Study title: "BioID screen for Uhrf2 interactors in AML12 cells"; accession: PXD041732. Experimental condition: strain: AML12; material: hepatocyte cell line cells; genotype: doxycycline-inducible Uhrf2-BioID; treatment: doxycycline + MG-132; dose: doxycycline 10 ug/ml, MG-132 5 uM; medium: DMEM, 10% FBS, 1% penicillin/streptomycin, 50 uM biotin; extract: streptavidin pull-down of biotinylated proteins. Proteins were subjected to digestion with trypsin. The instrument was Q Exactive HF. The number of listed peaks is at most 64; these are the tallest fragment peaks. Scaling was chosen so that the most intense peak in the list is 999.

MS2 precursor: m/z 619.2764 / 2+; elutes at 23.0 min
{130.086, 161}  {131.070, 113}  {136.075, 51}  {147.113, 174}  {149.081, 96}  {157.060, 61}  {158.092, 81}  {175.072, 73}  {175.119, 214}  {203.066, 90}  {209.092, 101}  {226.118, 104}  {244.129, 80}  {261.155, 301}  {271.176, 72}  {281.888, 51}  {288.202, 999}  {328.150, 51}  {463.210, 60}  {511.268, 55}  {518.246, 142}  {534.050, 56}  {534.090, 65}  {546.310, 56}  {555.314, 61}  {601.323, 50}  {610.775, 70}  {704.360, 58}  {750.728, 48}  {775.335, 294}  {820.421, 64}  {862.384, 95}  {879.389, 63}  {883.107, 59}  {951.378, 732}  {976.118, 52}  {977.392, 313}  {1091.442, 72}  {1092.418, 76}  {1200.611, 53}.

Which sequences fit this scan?
SDGPFRDSDNK (prob. 99%)

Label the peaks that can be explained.
130.086,y1-NH3
147.113,y1
175.072,a2
203.066,b2
244.129,y2-NH3
261.155,y2
463.210,y4
518.246,y9++
775.335,b7
977.392,b9
1091.442,b10

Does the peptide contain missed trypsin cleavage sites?
Missed sites: 1, after R6.

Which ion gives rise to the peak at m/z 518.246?
The signal at m/z 518.246 corresponds to y9++, namely the last 9 residues (GPFRDSDNK), charge 2+.

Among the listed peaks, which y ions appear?
y1, y2, y4 and y9.